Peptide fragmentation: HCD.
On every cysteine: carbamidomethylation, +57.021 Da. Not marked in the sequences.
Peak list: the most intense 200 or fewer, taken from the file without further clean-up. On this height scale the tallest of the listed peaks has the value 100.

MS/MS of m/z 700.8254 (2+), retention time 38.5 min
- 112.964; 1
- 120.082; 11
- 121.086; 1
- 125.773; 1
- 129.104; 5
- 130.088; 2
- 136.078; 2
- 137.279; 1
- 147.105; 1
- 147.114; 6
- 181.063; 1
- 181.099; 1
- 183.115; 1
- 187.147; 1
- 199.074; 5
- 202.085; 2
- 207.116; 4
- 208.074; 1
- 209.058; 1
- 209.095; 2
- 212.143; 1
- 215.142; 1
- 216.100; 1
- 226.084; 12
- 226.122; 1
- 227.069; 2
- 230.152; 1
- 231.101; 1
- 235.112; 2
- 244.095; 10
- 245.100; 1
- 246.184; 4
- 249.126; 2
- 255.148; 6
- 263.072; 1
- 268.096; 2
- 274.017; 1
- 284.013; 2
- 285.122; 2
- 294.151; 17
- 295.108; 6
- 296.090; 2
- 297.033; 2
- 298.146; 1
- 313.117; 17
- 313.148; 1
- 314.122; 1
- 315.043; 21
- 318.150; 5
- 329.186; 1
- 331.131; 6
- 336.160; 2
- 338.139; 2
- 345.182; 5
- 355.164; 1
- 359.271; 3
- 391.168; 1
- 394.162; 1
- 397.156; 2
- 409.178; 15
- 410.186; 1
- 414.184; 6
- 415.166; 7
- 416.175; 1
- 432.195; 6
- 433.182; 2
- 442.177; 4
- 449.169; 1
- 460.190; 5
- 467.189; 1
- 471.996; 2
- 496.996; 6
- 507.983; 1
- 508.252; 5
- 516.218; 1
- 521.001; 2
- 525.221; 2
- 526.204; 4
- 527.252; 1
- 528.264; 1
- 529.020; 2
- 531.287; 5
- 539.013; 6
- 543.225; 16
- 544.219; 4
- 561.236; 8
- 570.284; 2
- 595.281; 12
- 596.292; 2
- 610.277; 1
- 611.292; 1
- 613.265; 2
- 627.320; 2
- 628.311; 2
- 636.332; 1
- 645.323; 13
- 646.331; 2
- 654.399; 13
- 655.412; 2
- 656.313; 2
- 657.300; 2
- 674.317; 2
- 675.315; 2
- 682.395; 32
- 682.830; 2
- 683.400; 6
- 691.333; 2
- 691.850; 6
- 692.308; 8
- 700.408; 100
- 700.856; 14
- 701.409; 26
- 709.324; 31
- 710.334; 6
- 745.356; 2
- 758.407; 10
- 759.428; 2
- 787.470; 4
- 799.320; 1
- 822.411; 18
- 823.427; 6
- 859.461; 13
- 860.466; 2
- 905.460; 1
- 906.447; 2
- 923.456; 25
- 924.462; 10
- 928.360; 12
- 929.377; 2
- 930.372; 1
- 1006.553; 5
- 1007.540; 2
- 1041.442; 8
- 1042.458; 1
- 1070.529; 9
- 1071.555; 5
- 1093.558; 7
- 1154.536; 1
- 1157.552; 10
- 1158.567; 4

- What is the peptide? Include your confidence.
  ENSFTINSVDM(+15.99)K - 99%

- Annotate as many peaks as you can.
  120.082: immonium F
121.086: immonium F M+1
129.104: y1-H2O
130.088: y1-NH3
147.114: y1
187.147: int(TI-CO)
202.085: int(NS)
207.116: int(SF-CO)
215.142: int(TI)
216.100: a2
226.084: b2-H2O
227.069: b2-NH3
230.152: y2-CH4SO
235.112: int(SF)
244.095: b2
245.100: b2 M+1
249.126: int(FT)
263.072: int(DM(+15.99))
294.151: y2
313.117: b3-H2O
314.122: b3-H2O M+1
318.150: int(SFT-H2O)
329.186: int(TIN)
331.131: b3
336.160: int(SFT)
345.182: y3-CH4SO
355.164: y6++
391.168: y3-H2O
409.178: y3
460.190: b4-H2O
508.252: y4
527.252: y9-NH3++
561.236: b5-H2O
570.284: y10-H2O++
595.281: y5
645.323: y6-CH4SO
646.331: y6-CH4SO M+1
674.317: b6-H2O
675.315: b6-H2O M+1
692.308: p-NH3++
709.324: y6
710.334: y6 M+1
758.407: y7-CH4SO
822.411: y7
859.461: y8-CH4SO
860.466: y8-CH4SO M+1
923.456: y8
924.462: y8 M+1
1070.529: y9
1093.558: y10-CH4SO
1157.552: y10